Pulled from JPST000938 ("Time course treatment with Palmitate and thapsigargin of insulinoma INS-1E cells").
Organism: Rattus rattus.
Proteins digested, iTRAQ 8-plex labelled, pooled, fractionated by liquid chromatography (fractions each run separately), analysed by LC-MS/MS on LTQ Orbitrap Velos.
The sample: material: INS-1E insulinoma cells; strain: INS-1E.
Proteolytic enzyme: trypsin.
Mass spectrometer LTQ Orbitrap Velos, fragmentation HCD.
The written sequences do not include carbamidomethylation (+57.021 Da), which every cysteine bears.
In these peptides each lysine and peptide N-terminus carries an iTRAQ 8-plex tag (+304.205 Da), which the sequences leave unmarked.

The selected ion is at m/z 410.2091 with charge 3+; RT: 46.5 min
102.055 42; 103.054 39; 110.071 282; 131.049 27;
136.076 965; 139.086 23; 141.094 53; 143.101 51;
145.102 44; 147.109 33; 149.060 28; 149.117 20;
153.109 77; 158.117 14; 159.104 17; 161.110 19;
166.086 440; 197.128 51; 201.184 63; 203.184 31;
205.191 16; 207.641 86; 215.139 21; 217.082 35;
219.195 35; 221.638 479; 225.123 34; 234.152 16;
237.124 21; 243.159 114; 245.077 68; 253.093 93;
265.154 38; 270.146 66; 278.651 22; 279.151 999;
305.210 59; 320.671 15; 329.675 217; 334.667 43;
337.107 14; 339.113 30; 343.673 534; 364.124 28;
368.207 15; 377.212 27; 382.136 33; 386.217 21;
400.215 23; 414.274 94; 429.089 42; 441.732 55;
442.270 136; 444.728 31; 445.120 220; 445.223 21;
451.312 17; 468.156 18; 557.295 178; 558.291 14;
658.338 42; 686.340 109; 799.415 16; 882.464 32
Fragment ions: 166.086: y1+, 442.270: b1+, 221.638: b1++, 557.295: b2+, 279.151: b2++, 686.340: b3+, 343.673: b3++, 799.415: b4+, 400.215: b4++, 270.146: b2-H2O++, 334.667: b3-H2O++, 882.464: b5-H2O+, 441.732: b5-H2O++, 414.274: a1+, 658.338: a3+, 197.128: int. LT-H2O, 215.139: int. LT, 217.082: int. DE-CO, 245.077: int. DE, 102.055: imm E, 110.071: imm H, 136.076: imm Y, 305.210: tag ion, 558.291: b2+ 13C
Peptide matches:
- HDELTYF - strong
Chemical formula: C50[13C]7H81N12[15N]O17
Monoisotopic mass: 1227.6079 Da
Mass error: -1.9 ppm
Share of listed intensity explained: 73%
Backbone bonds with an ion: 5 of 6
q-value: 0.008